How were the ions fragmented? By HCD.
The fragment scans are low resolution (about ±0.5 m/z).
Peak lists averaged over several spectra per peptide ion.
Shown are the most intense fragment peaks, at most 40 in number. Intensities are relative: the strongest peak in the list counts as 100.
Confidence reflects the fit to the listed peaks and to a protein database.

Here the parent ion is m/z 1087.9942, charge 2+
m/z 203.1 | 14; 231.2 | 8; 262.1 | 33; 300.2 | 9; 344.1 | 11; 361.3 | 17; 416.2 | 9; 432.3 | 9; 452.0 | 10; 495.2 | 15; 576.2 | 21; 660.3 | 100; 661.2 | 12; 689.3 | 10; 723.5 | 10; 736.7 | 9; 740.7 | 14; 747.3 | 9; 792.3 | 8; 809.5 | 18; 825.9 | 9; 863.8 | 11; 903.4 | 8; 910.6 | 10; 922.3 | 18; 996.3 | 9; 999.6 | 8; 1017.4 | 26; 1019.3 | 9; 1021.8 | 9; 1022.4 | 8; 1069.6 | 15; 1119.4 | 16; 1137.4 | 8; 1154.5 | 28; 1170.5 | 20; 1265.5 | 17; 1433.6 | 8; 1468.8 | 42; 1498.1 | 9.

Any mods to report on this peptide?
None to report.

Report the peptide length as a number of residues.
Length: 18 residues.

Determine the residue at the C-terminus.
K = lysine.

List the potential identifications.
{"TESEFLWQHNQDPMAVDK": 0.99}

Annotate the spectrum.
262.1 → y2
361.3 → y3
432.3 → y4
660.3 → y6
903.4 → y8
1017.4 → y9
1154.5 → y10
1468.8 → y12
231.2 → b2
344.1 → y3-17
999.6 → y9-18
1137.4 → y10-17
1265.5 → y11-17
300.2 → b3-18
576.2 → b5-18
689.3 → b6-18
203.1 → a2
661.2 → y6 M+1

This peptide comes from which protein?
Transaldolase B (talB, P0A870), residues 277 to 294.